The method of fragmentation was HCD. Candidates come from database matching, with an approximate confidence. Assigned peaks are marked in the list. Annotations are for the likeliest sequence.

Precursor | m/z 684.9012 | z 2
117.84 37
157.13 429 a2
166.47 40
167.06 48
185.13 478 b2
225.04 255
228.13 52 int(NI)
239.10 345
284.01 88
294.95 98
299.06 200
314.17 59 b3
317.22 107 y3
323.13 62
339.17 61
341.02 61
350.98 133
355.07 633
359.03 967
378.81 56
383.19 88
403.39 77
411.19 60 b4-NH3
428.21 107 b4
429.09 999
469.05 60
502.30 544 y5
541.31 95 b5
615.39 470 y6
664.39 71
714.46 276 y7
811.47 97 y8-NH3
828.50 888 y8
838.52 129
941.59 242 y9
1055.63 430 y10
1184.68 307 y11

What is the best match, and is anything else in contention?
ALENINVIGQGLK
Probability correct: 99%
Close rivals: none

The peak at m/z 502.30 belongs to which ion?
Assignment for m/z 502.30: y5, i.e. the last 5 residues (GQGLK), charge 1+.